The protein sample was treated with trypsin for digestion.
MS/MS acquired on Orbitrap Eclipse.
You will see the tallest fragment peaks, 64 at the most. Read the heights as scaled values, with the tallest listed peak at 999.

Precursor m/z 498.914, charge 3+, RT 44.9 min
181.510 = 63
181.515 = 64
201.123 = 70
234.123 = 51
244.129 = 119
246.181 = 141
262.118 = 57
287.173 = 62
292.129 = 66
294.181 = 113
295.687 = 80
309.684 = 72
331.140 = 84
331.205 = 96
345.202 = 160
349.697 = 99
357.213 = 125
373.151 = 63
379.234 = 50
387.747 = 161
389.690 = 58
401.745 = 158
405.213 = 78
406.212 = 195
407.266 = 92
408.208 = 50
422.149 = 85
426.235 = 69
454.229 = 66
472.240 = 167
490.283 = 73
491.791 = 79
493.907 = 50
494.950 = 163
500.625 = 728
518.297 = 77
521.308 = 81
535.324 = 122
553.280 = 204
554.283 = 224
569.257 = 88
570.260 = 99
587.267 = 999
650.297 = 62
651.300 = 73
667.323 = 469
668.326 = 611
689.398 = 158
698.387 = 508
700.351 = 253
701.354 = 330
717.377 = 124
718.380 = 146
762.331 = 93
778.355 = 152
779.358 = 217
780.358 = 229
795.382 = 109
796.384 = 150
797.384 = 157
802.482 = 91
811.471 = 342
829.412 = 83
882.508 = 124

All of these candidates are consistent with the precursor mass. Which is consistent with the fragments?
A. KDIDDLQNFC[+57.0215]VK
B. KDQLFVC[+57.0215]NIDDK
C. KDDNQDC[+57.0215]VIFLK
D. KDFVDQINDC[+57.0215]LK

A, peptide KDIDDLQNFC[+57.0215]VK. How many b and y ions does each candidate match? 10 for A, 1 for B, 2 for C and 1 for D.

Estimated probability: 99%
Assignments: y2 = 246.181 | y3 = 406.212 | y4 = 553.280 | y5 = 667.323 | y6 = 795.382 | b2 = 244.129 | b3 = 357.213 | b4 = 472.240 | b5 = 587.267 | b6 = 700.351 | y5-NH3 = 650.297 | y6-NH3 = 778.355 | b4-H2O = 454.229 | b5-H2O = 569.257 | int NFC[+57.0215] = 422.149